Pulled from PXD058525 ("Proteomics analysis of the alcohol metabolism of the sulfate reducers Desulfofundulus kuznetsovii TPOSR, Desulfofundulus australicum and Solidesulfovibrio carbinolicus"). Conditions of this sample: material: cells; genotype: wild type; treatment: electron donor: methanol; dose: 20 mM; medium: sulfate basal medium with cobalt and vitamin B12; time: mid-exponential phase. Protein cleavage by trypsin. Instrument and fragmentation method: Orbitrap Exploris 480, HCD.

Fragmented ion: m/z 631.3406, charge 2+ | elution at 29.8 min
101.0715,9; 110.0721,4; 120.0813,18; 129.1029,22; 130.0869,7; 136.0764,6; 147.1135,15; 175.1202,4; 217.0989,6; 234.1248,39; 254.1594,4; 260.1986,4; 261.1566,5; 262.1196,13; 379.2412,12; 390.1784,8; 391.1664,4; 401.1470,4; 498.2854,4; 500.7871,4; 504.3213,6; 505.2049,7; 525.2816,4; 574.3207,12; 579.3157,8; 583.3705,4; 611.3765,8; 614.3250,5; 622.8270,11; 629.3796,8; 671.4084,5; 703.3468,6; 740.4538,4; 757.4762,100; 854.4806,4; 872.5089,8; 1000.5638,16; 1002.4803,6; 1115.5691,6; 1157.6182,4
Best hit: NFQDPRPFIK
Assignment confidence: 99%
Chemical formula: C59H88N16O15 | Theoretical neutral mass: 1260.6615 Da | Precursor error: +4.1 ppm | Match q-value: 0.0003 | Precursor neutral mass: 1260.667 Da | Termini: one end was not made by the enzyme
Fragment assignments:
147.1135,y1
260.1986,y2
504.3213,y4
757.4762,y6
379.2412,y6(2+)
872.5089,y7
1000.5638,y8
500.7871,y8(2+)
574.3207,y9(2+)
262.1196,b2
390.1784,b3
505.2049,b4
1002.4803,b8
1115.5691,b9
129.1029,y1-H2O
130.0869,y1-NH3
740.4538,y6-NH3
234.1248,a2
622.8270,precursor-NH3(2+)
391.1664,internal FQD
498.2854,internal PRPF
101.0715,Q immonium
120.0813,F immonium